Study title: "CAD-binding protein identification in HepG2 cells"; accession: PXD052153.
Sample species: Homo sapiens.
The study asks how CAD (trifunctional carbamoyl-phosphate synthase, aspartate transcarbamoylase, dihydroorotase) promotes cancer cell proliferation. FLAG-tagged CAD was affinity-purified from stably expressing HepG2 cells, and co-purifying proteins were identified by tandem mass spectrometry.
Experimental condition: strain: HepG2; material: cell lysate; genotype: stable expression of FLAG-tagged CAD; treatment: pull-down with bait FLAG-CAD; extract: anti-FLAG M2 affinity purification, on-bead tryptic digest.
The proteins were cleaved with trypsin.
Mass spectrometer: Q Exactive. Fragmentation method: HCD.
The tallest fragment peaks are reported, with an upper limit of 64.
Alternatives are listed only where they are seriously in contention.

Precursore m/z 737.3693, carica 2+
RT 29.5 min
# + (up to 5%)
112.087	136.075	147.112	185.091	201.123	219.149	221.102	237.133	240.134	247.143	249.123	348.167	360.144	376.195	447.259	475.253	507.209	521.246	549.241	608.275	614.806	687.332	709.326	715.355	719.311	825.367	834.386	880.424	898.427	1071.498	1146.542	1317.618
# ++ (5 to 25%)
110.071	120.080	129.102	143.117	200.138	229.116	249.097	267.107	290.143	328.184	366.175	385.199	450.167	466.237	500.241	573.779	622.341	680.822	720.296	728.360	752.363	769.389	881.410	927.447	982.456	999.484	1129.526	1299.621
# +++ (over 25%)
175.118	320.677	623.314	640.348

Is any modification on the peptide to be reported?
Negative.

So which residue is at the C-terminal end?
Arginine, R.

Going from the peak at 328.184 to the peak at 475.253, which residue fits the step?
Gap: 147.069 | Match: phenylalanine (F) | Residue mass: 147.068

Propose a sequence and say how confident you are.
LDVFTEEPPRDR, near certain, 99%

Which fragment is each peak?
immonium R-NH3 (112.087); immonium F (120.080); y1 (175.118); a2 (201.123); internal-VF-CO (219.149); b2 (229.116); internal-VF (247.143); internal-FT (249.123); y2 (290.143); b3 (328.184); y6-H2O++ (376.195); y6++ (385.199); a4 (447.259); internal-PPRD (466.237); b4 (475.253); y8++ (500.241); internal-FTEE (507.209); y9++ (573.779); y10-NH3++ (614.806); y5-H2O (622.341); y10++ (623.314); y5 (640.348); y11++ (680.822); b6-H2O (687.332); prec-H2O++ (728.360); y6-NH3 (752.363); y6 (769.389); b7 (834.386); y7-H2O (880.424); y7-NH3 (881.410); y7 (898.427); y8-NH3 (982.456); y8 (999.484); y9-NH3 (1129.526); y9 (1146.542); b11 (1299.621)

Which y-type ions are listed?
y1, y2, y5, y6, y7, y8, y9, y10 and y11.

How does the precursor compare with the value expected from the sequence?
m/z calculated: 737.3703. Resulting error: -1.3 ppm.

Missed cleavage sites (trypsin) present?
1 found, after R10.

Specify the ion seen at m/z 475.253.
The peak at m/z 475.253 comes from b4, that is, the first 4 residues (LDVF), charge 1+.